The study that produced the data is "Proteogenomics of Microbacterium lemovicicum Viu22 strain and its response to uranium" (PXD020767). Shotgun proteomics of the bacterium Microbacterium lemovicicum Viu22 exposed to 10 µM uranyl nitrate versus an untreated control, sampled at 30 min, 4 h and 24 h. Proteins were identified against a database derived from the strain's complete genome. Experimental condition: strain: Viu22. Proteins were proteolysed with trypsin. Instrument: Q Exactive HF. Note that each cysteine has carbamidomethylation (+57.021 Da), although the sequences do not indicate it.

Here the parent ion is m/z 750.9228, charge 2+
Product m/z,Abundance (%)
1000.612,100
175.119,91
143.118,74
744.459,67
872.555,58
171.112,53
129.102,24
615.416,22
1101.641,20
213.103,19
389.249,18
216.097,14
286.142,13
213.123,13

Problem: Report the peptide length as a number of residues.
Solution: The peptide has 14 residues.

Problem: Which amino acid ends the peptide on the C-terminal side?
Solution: Arginine, symbol R.

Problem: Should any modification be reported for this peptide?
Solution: None to report.

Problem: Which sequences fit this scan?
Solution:
1. VADNTGAKELLTIR - 99%

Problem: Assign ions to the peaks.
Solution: 175.12 y1; 389.25 y3; 615.42 y5; 744.46 y6; 872.56 y7; 1000.61 y9; 171.11 b2; 286.14 b3; 143.12 a2; 216.10 internal NT

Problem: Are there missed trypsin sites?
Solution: 1, on the C-terminal side of K8.